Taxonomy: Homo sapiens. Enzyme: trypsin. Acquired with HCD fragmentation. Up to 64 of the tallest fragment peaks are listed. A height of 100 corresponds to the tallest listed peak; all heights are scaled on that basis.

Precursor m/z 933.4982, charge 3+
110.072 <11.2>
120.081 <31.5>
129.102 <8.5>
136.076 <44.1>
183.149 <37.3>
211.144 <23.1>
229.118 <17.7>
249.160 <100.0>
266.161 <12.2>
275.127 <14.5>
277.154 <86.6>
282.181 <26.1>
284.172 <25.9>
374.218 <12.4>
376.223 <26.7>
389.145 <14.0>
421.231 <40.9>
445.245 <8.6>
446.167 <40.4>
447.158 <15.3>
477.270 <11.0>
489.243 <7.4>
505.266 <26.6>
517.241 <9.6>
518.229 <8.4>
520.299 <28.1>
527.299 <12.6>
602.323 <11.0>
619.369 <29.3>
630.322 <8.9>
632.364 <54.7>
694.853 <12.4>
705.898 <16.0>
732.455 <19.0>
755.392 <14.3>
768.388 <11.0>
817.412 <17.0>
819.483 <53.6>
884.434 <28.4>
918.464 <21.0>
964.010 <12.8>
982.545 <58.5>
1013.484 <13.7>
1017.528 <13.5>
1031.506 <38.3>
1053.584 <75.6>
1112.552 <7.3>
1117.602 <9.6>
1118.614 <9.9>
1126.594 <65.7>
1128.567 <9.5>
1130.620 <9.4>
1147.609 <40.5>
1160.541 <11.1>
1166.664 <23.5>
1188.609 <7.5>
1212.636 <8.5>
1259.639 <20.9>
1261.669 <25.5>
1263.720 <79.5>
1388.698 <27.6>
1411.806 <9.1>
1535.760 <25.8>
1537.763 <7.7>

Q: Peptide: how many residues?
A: Residue count: 24.

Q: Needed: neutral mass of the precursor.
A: 2797.473 Da. Working: subtract the proton mass 1.00728 from the m/z, then multiply by 3.

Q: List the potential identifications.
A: YIVEPLSKEEAEFPIAYSIVVHHK (confident)

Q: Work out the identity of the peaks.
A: 249.160 -> a2 | 277.154 -> b2 | 1263.720 -> y11 | 1053.584 -> y9 | 982.545 -> y8 | 632.364 -> y11++ | 819.483 -> y7 | 136.076 -> imm Y | 421.231 -> y3 | 1147.609 -> y20++ | 183.149 -> internal PL-CO | 120.081 -> imm F | 619.369 -> y5 | 520.299 -> y4 | 1388.698 -> b12 | 376.223 -> b3 | 505.266 -> b4 | 282.181 -> internal PIA | 284.172 -> y2 | 1535.760 -> b13 | 1261.669 -> y22++ | 1166.664 -> y10 | 211.144 -> internal PL | 1259.639 -> b11 | 732.455 -> y6 | 229.118 -> internal VE | 705.898 -> y12++ | 275.127 -> internal HH | 527.299 -> y9++ | 694.853 -> b12++ | 266.161 -> y2-H2O | 110.072 -> imm H | 477.270 -> a4 | 768.388 -> b13++ | 602.323 -> b5 | 630.322 -> b11++ | 445.245 -> internal PIAY | 129.102 -> y1-H2O | 1188.609 -> b10

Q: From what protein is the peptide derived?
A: Beta-1,3-galactosyl-O-glycosyl-glycoprotein beta-1,6-N-acetylglucosaminyltransferase (GCNT1, Q02742), residues 109 to 132.

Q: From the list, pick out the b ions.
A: b2, b3, b4, b5, b10, b11, b12 and b13.

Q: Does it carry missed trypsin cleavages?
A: The count is 1, after K8.